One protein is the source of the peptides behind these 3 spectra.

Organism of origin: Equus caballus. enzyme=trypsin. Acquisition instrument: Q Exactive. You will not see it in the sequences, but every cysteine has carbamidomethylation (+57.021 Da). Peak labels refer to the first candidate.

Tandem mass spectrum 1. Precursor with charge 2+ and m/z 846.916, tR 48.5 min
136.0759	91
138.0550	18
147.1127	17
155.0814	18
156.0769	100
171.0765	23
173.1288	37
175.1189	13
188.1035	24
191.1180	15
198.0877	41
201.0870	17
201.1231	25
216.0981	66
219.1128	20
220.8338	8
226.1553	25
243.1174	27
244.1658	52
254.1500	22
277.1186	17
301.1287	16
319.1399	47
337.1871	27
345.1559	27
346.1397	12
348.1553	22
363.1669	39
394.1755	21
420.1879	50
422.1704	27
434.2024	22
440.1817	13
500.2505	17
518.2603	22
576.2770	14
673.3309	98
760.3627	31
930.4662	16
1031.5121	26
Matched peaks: 156.0769 y1 | 319.1399 y2 | 420.1879 y3 | 576.2770 y5 | 673.3309 y6 | 760.3627 y7 | 930.4662 y9 | 1031.5121 y10 | 216.0981 b2 | 363.1669 b3 | 434.2024 b4 | 301.1287 y2-H2O | 198.0877 b2-H2O | 345.1559 b3-H2O | 346.1397 b3-NH3 | 188.1035 a2 | 155.0814 internal PG | 173.1288 internal VT-CO | 191.1180 internal FA-CO | 201.0870 internal AE | 201.1231 internal VT | 219.1128 internal FA | 254.1500 internal PGV | 348.1553 internal FAE | 518.2603 internal PGVTY | 136.0759 imm. Y
Candidates, best first:
1. NTFAEVTGLSPGVTYH, 99%

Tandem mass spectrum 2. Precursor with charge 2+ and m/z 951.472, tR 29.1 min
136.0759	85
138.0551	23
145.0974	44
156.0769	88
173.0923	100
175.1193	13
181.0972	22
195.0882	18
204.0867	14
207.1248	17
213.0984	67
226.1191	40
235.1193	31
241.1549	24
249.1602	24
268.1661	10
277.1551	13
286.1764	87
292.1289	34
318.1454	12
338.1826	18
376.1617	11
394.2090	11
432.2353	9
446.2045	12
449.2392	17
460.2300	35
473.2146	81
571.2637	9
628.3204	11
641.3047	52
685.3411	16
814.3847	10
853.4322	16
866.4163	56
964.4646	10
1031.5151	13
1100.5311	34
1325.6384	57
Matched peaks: 156.0769 y1 | 213.0984 y2 | 376.1617 y3 | 473.2146 y4 | 641.3047 y6 | 866.4163 y8 | 1100.5311 y10 | 1325.6384 y12 | 173.0923 b2 | 286.1764 b3 | 449.2392 b4 | 195.0882 y2-H2O | 268.1661 b3-H2O | 145.0974 a2 | 207.1248 internal PH-CO | 226.1191 internal QP | 235.1193 internal PH | 249.1602 internal IY-CO | 277.1551 internal IY | 292.1289 internal YQ | 318.1454 internal PYG | 394.2090 internal PQPA | 460.2300 internal PQPH | 628.3204 internal PHPQPA | 685.3411 internal PQPHPQ | 136.0759 imm. Y
Candidates, best first:
1. TAIYQPQPHPQPAPYGH, 99%

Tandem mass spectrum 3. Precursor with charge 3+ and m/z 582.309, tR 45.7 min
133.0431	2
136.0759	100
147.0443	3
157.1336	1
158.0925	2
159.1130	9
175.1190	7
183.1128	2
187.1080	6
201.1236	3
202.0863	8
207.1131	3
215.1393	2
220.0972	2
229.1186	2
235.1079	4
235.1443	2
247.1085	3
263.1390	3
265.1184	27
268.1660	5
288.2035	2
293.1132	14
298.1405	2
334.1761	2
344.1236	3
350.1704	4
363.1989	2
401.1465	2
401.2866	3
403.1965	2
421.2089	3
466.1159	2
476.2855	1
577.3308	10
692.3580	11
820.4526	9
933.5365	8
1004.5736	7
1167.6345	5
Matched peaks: 175.1190 y1 | 363.1989 y3 | 476.2855 y4 | 577.3308 y5 | 692.3580 y6 | 820.4526 y7 | 933.5365 y8 | 1004.5736 y9 | 1167.6345 y10 | 293.1132 b2 | 158.0925 y1-NH3 | 265.1184 a2 | 159.1130 internal VS-CO | 187.1080 internal VS | 201.1236 internal EV-CO | 207.1131 internal YA-CO | 215.1393 internal TL | 229.1186 internal EV | 235.1079 internal YA | 235.1443 internal VY-CO | 263.1390 internal VY | 334.1761 internal VYA | 350.1704 internal SVY | 421.2089 internal SVYA | 136.0759 imm. Y
Candidates, best first:
1. YEVSVYALKDTLTSR, 99%

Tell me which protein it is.
Fibronectin (FN1, Q28377).